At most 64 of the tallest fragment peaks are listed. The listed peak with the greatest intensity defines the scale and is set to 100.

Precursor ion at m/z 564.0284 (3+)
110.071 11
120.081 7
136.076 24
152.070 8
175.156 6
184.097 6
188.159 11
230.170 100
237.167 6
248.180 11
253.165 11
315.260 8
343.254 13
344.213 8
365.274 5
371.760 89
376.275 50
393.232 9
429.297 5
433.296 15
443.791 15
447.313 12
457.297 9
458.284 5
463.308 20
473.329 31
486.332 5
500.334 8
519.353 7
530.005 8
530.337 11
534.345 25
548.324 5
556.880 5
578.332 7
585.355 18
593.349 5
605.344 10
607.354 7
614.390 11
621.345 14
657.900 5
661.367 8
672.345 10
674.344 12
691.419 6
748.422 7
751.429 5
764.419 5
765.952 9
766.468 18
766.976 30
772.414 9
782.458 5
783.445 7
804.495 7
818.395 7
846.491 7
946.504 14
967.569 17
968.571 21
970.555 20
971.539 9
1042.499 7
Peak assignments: 376.275 y1 +K(+229.16) | 463.308 y2 +S | 578.332 y3 +D | 691.419 y4 +L | 804.495 y5 +I | 443.791 b4²⁺ | 500.334 b5²⁺ +I | 556.880 b6²⁺ +L | 614.390 b7²⁺ +D | 657.900 b8²⁺ +S | 230.170 whole tag
Top hit: (+229.16)-GK(+229.16)IEILDSK(+229.16)
Assignment confidence: 0.90
Molecular formula: C68[13C]12H139N14[15N]3O21
Calculated monoisotopic mass: 1689.0645 Da
Share of listed intensity explained: 26%
Cleavages seen: 5 of 8
Protein: Uncharacterized protein (C12orf45, A0A8V0YE88)
Species: Gallus gallus
Measured neutral mass: 1689.063 Da
Order not shown by the fragments: G1-E4

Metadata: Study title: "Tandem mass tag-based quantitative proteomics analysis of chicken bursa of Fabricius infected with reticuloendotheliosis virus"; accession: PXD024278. Taxon: Gallus gallus. Bursa ground in liquid nitrogen, TCA/acetone precipitation, SDS lysis, trypsin digestion, TMT labelling and pooling, high-pH reversed-phase fractionation into 6 fractions; nanoLC (EASY-nLC 1000) Q Exactive Plus DDA. Sample details: strain: specific-pathogen-free chicken; material: bursa of Fabricius; fraction: 5. Protease: trypsin. Acquisition: HCD on Q Exactive Plus.